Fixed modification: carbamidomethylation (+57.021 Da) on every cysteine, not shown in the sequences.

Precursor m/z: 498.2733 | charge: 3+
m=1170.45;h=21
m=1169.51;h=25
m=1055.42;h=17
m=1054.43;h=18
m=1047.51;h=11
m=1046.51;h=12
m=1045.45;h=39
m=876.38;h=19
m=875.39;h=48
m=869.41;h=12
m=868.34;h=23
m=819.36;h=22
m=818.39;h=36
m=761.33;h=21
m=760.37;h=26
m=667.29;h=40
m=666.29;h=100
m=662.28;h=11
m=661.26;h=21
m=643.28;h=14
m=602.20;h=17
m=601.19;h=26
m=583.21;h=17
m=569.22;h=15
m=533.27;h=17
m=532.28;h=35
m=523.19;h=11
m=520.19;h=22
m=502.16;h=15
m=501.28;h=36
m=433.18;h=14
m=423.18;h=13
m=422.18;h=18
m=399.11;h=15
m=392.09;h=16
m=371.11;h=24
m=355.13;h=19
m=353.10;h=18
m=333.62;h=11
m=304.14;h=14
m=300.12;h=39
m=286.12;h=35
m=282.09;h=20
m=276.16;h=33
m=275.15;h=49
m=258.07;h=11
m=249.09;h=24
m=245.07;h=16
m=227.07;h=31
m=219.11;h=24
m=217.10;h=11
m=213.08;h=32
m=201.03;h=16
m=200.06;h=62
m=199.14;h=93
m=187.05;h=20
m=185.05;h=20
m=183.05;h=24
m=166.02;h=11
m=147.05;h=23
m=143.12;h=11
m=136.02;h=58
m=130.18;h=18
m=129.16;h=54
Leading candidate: IIPDSVSDPFFKK
Est. probability: 0.99
Mods: none; Error: +0.5 ppm; Explained intensity: 30%; Bonds covered: 9 of 12; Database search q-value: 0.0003; From protein: arsenite-transporting ATPase (Tery_0013, Q11AD6); Taxon: Trichodesmium erythraeum; Observed mass: 1491.798 Da; Residues the ladder does not order: S5-V6, S7-D8
Ions assigned: 147.05 is y1; 199.14 is a2; 227.07 is b2; 275.15 is y2; 304.14 is b6-H2O²⁺; 333.62 is y5²⁺; 422.18 is y3; 569.22 is y4; 666.29 is y5; 667.29 is y5 M+1; 868.34 is y7; 869.41 is y7 M+1; 1054.43 is y9; 1169.51 is y10; 1170.45 is y10 M+1

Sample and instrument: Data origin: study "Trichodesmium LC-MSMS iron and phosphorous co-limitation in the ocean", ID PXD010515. Organism: Trichodesmium erythraeum IMS101. Protease used: trypsin. Instrument = Orbitrap Fusion. Fragments were measured at unit resolution, so match them within 0.5 m/z.